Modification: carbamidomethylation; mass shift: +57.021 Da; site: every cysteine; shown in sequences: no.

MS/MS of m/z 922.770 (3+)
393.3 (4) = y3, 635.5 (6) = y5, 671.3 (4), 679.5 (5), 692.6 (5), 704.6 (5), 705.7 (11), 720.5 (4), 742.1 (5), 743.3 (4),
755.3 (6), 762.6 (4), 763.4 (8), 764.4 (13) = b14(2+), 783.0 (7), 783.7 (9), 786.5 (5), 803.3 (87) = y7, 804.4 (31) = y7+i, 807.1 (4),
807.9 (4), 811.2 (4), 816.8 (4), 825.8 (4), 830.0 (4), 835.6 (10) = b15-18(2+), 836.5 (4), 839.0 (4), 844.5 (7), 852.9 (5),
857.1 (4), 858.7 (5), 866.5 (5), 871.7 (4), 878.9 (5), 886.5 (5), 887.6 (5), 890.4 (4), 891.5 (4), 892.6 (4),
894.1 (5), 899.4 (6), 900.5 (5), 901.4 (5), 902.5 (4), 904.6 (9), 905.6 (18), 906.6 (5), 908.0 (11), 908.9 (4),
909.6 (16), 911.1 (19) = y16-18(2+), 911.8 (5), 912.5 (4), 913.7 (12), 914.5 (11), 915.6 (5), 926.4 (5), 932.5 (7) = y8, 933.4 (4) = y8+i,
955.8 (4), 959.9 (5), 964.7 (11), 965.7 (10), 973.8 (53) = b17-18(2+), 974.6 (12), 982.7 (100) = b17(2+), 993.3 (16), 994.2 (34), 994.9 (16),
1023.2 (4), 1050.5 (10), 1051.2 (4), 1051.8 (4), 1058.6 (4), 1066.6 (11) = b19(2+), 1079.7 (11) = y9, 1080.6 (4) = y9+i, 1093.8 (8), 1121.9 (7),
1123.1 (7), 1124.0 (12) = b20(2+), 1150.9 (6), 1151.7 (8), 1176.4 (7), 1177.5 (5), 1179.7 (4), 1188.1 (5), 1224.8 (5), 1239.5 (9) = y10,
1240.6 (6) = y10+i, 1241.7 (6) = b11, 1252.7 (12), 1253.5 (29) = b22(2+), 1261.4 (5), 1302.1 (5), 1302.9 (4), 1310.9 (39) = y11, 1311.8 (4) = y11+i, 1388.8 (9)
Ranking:
* AYHEQLSVAEITNACFEPANQMVK[+15.9949], near certain
Chemical formula: C119H184N32O40S2
Theoretical neutral mass: 2765.2789 Da
Bonds covered: 10 of 23
Measured neutral mass: 2765.288 Da
Order not shown by the fragments: A1-I11, T12-N13, P18-A19, V23-K24

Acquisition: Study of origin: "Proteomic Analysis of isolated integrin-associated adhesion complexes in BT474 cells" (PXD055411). Source organism: Homo sapiens. The sample: strain: BT474; material: isolated integrin-associated adhesion complexes. These spectra were measured on LTQ FT. Expect fragment mass errors of up to 0.5 m/z.